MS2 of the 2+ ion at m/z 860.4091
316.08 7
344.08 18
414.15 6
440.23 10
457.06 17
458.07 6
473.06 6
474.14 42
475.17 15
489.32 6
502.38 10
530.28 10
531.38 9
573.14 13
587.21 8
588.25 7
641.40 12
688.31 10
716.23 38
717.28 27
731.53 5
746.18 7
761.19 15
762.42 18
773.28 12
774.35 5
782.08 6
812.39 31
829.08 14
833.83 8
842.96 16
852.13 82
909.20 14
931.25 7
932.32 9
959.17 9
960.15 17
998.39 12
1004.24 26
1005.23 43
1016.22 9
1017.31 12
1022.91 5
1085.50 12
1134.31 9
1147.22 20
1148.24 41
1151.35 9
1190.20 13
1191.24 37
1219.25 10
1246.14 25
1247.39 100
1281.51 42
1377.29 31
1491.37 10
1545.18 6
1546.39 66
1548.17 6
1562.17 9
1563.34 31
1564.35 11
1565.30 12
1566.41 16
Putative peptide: (tmt)-NWGEGWGMVPSDR, near certain
Monoisotopic mass: 1718.8038 Da
Matched intensity: 34%
Backbone bonds with an ion: 9 of 12
Observed mass: 1718.804 Da
Order taken from the database: P10-R13
Marked peaks:
mz,ion
474.14,y4
573.14,y5
761.19,y7
1004.24,y9
1190.20,y11
344.08,b1
530.28,b2
587.21,b3
716.23,b4
773.28,b5
959.17,b6
1016.22,b7
1147.22,b8
457.06,y4-NH3
998.39,b7-H2O
316.08,a1
688.31,a4
931.25,a6
852.13,precursor-NH3++
458.07,y4-NH3 isotope
475.17,y4 isotope
774.35,b5 isotope

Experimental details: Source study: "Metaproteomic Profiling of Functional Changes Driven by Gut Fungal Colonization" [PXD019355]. The sample was taken from Mus musculus. Gnotobiotic mice were colonized with a bacterial consortium, a fungal consortium, both, or kept germ-free to study how gut fungi change the host proteome. Jejunal tissue was analysed with TMT 6-plex labelling, with several samples mixed in each run. Conditions of this sample: material: jejunal tissue. The protease here was trypsin. The instrument in this experiment was Orbitrap Fusion Lumos; ions were fragmented by CID. Fragment m/z values are accurate only to about 0.5.